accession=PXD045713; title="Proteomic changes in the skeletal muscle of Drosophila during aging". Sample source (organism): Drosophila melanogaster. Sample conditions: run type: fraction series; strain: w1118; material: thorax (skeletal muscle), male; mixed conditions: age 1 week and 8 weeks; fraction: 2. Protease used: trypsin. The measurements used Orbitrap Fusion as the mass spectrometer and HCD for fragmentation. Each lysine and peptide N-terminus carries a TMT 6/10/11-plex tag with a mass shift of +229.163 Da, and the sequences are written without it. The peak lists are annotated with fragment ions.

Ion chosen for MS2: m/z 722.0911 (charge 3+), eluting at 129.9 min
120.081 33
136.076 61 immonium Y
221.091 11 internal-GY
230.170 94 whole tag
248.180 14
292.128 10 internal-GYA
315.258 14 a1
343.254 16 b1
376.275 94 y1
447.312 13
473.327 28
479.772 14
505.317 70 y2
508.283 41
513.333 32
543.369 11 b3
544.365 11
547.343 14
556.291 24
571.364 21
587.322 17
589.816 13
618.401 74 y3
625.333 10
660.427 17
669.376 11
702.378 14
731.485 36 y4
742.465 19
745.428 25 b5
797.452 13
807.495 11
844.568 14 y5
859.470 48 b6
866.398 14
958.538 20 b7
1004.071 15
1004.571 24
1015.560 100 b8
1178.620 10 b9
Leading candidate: LVTSDNVGYAALLLEK
Chance of being right: 99%
Modified residues: only the fixed ones | Chemical formula: C93[13C]8H168N20[15N]2O29 | Calculated monoisotopic mass: 2163.2557 Da | Precursor error: -1.9 ppm | Intensity explained: 63% | Bonds covered: 12 of 15 | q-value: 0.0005 | Order taken from the database: V2-T3, S4-D5